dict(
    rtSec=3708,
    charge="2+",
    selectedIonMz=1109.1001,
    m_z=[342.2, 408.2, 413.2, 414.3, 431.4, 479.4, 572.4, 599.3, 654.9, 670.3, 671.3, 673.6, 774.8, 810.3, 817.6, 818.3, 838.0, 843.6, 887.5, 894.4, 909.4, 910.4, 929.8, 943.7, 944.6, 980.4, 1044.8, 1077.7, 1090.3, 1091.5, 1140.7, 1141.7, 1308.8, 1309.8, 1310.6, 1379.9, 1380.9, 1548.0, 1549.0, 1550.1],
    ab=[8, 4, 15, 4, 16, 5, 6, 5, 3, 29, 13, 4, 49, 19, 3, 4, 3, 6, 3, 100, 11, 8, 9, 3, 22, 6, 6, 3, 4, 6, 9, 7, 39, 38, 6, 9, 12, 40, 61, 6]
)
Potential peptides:
1. (+42.01)-SETAPAAPAAPAPAEK(+42.01)TPVK(+229.16) (near certain, 99%)
Modified residues: acetylation on the N-terminus, acetylation on K16 and a TMT 6/10/11-plex tag on K20
Chemical formula: C96[13C]4H162N23[15N]O32
Precursor error: -1.6 ppm
Intensity explained: 76%
Backbone bonds with an ion: 12 of 19
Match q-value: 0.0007
Source protein: Histone H1.4 (H1-4, P10412)
Location: 2-21
Species: Homo sapiens
Neutral mass: 2216.186 Da
Order not shown by the fragments: P5-A6, P8-A9, P11-A12, P13-E15, P18-K20
Explained peaks:
m/z 894.4: y16²⁺
m/z 774.8: y13²⁺
m/z 1548.0: y13
m/z 1308.8: y10
m/z 1309.8: y10 iso1
m/z 670.3: b7
m/z 810.3: y14²⁺ or a9
m/z 431.4: b4
m/z 413.2: b4-H2O
m/z 671.3: b7 iso1
m/z 909.4: b10
m/z 929.8: y17²⁺
m/z 1140.7: y8
m/z 1379.9: y11
m/z 342.2: b3-H2O
m/z 910.4: b10 iso1
m/z 1141.7: y8 iso1
m/z 843.6: y5
m/z 572.4: y3
m/z 1044.8: y19²⁺
m/z 980.4: y18²⁺
m/z 599.3: b6
m/z 414.3: b4-H2O iso1
m/z 673.6: y4
m/z 654.9: y10²⁺
m/z 1077.7: b12

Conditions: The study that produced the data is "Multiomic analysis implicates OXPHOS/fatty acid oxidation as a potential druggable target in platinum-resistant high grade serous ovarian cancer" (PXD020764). Species sampled: Homo sapiens. The protein sample was treated with trypsin for digestion. Mass spectrometer: Orbitrap Fusion. Fragmentation method: CID. Expect fragment mass errors of up to 0.5 m/z.